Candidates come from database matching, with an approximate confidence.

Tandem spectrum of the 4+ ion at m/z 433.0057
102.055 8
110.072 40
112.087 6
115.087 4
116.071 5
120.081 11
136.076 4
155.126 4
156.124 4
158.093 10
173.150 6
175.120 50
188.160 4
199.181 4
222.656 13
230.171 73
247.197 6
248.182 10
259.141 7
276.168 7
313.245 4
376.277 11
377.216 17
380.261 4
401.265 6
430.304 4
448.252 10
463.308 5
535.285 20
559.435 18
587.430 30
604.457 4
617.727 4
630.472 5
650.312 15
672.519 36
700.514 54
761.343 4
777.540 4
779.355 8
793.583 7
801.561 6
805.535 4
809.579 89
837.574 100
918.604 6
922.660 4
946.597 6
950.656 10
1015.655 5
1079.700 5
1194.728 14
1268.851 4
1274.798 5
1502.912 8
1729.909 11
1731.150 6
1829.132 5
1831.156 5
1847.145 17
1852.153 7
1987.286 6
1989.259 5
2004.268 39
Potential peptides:
  [+229.1629]-K[+229.1629]LHLEDSATTR, 0.99
Molecular formula: C69[13C]8H131N19[15N]2O23
Calculated monoisotopic mass: 1727.9936 Da
Mass error: +0.1 ppm
Bond coverage: 10 of 10
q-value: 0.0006
Source protein: Cadherin EGF LAG seven-pass G-type receptor 1 (CELSR1, Q9NYQ6)
Precursor neutral mass: 1727.994 Da
What each peak is: y1 +R (175.120); y2 +T (276.168); y3 +T (377.216); y4 +A (448.252); y5 +S (535.285); y6 +D (650.312); y7 +E (779.355); b1 +[+229.1629]-K[+229.1629] (587.430); b2 +L (700.514); b3 +H (837.574); b4 +L (950.656); b5 +E (1079.700); b6 +D (1194.728); y1-NH3 (158.093); y2-NH3 (259.141); y7-H2O (761.343); a1 (559.435); a2 (672.519); a3 (809.579); a4 (922.660); immonium E (102.055); immonium H (110.072); immonium R-NH3 (112.087); tag ion (230.171)

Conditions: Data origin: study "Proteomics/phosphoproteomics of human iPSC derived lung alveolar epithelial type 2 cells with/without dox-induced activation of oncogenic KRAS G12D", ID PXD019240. In terms of species, the sample is from Homo sapiens. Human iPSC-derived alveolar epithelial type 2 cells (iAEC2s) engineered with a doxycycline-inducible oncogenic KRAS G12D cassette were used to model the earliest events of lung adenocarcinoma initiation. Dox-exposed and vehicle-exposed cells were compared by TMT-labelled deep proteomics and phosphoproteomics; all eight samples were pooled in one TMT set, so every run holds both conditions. The sample: strain: iPSC line with NKX2-1 GFP and SFTPC tdTomato reporters; material: iPSC-derived alveolar epithelial type 2 cells; genotype: doxycycline-inducible KRAS G12D in AAVS1; extract: whole proteome; tmt mix: doxycycline vs vehicle. Cleaved with trypsin. The peptides were measured on Q Exactive HF-X. Processing: isotope clusters collapsed and converted to charge 1; other peaks left as measured.